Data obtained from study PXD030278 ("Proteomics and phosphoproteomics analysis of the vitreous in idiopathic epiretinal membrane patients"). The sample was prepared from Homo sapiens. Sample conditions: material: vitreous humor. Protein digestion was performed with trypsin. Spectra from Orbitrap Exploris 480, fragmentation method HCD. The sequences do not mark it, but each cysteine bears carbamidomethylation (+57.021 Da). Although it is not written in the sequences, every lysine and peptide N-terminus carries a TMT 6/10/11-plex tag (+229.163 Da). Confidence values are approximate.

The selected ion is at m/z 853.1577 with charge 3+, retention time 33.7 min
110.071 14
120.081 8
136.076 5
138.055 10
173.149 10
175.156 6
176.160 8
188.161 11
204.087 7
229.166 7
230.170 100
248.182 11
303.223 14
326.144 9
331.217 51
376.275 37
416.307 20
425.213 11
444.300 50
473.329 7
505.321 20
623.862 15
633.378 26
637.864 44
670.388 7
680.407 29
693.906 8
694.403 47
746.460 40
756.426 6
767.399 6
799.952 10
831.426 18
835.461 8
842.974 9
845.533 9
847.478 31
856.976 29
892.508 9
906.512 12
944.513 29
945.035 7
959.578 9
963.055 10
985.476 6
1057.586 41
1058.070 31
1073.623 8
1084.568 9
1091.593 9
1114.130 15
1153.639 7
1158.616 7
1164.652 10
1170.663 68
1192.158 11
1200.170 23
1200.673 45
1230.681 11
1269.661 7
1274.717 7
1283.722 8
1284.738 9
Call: TLPECSKLPNNVLQEK
Assignment confidence: high
Mods: only the fixed ones
Elemental formula: C104[13C]12H196N25[15N]3O33S
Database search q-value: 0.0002
Protein match: Afamin (AFM, P43652)
Location: 82-97
Organism: Homo sapiens
Peak identities: cleaved tag at 230.170; a1 at 303.223; PNN internal at 326.144; b1 at 331.217; y1 at 376.275; a2 at 416.307; PNNV internal at 425.213; b2 at 444.300; y2 at 505.321; y3 at 633.378; b7(2+) at 637.864; b4 at 670.388; b8(2+) at 694.403; y4 at 746.460; b10(2+) at 799.952; PECSK internal at 831.426; y5 at 845.533; parent-17(3+) at 847.478; b11(2+) at 856.976; b12(2+) at 906.512; y6 at 959.578; b13(2+) at 963.055; y14(2+) at 1057.586; y7 at 1073.623; b15(2+) at 1091.593; y15(2+) at 1114.130; y8-17 at 1153.639; y8 at 1170.663; b7 at 1274.717